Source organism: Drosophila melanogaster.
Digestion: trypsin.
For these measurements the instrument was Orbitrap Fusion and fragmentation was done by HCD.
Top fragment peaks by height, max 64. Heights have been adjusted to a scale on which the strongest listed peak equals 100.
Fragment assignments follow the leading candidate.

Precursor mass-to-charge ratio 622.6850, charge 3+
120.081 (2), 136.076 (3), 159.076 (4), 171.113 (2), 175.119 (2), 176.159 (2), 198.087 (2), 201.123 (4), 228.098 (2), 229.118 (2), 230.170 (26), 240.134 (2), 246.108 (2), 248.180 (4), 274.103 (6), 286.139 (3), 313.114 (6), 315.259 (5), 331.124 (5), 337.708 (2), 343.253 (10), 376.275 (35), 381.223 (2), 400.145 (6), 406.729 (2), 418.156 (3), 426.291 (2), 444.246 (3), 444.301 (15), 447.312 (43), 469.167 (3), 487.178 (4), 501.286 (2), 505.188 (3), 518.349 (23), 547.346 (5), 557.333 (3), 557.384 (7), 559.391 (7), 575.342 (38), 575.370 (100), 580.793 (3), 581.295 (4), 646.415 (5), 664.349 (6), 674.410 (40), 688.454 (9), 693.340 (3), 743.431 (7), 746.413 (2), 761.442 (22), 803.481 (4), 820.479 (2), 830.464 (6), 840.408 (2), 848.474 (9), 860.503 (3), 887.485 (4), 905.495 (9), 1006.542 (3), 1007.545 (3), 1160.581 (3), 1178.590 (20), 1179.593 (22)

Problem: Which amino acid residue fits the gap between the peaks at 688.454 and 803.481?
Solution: The interval measures 115.027 and matches aspartate (D), residue mass 115.027.

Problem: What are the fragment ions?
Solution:
ion	m/z
y1 +K(+229.16)	376.28
y2 +A	447.31
y3 +A	518.35
y4 +G	575.37
y5 +I	688.45
y6 +D	803.48
y7 +G	860.50
b1 +(+229.16)-I	343.25
b2 +T	444.30
b3 +M	575.34
b4 +V	674.41
b5 +S	761.44
b6 +S	848.47
b7 +G	905.50
b8 +T	1006.54
b10 +GD	1178.59
b2-H2O	426.29
b3-H2O	557.33
b5-H2O	743.43
b6-H2O	830.46
b7-H2O	887.49
b10-H2O	1160.58
a1	315.26
a3	547.35
a4	646.42
a6	820.48
GT internal	159.08
IG internal	171.11
DI-CO internal	201.12
SGT-H2O internal	228.10
DI internal	229.12
SGT internal	246.11
TGD internal	274.10
GDI internal	286.14
GTGD internal	331.12
whole tag	230.17
b8+i	1007.55
b10+i	1179.59

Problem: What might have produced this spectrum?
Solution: (+229.16)-ITMVSSGTGDIGAAK(+229.16)
Match confidence: firm, 99%

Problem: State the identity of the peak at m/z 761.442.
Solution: The ion at m/z 761.442 is b5, corresponding to the first 5 residues (ITMVS), charge 1+.